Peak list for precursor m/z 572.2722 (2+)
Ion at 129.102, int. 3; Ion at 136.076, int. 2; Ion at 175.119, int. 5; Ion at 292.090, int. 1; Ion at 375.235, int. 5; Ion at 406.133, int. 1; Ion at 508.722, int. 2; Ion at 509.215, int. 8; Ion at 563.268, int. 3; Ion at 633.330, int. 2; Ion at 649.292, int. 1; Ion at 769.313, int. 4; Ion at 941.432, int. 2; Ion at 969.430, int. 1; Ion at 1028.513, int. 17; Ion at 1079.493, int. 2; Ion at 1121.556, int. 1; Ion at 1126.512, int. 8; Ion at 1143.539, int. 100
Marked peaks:
1143.539 parent
1028.513 y9
175.119 y1
375.235 y3
769.313 b7
563.268 parent-18^2+
941.432 a9
136.076 imm. Y
649.292 y6-17
292.090 internal PGD(+21.98)
969.430 b9
Sequences that fit: {"DAYKPGDSIR with a sodium ion in place of a proton (+21.982 Da); the site is not settled": "40%", "another sequence or form": "60%"}

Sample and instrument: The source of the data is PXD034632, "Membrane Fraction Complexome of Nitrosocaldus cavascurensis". organism=Candidatus Nitrosocaldus cavascurensis. The protease here was trypsin. The data come from Q Exactive HF. Peaks come from MaxQuant's processed lists, in which most multiply charged fragments are given as 1+.